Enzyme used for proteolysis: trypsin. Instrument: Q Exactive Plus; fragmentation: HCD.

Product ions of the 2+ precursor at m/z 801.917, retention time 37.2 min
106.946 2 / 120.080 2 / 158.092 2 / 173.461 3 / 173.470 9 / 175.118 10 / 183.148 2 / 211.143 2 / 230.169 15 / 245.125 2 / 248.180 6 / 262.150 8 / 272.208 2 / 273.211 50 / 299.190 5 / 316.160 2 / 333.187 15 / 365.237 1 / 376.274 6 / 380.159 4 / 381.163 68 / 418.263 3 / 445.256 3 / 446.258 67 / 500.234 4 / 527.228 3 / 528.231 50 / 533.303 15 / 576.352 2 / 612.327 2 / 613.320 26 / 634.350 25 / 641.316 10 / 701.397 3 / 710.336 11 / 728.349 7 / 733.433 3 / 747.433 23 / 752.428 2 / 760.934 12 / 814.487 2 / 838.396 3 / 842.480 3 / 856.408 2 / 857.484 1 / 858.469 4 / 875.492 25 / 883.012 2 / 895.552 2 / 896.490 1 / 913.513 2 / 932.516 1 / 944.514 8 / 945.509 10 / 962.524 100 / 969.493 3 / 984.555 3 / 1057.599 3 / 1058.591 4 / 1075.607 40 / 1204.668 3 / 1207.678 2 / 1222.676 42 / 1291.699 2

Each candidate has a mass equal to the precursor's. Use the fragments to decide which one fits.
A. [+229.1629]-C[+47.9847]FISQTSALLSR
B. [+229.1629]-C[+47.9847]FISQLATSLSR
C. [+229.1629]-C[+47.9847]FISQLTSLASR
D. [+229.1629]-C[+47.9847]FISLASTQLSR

C

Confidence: 0.90
Peaks accounted for: 120.08 = imm(F); 158.09 = y1-NH3; 175.12 = y1; 230.17 = cleaved tag; 245.13 = y2-NH3; 262.15 = y2; 316.16 = y3-NH3; 333.19 = y3; 381.16 = b1; 500.23 = a2; 528.23 = b2; 533.30 = y5; 613.32 = a3; 634.35 = y6; 641.32 = b3; 710.34 = b4-H2O; 728.35 = b4; 747.43 = y7; 838.40 = b5-H2O; 856.41 = b5; 857.48 = y8-H2O; 858.47 = y8-NH3; 875.49 = y8; 944.51 = y9-H2O; 962.52 = y9; 969.49 = b6; 1057.60 = y10-H2O; 1075.61 = y10; 1204.67 = y11-H2O; 1222.68 = y11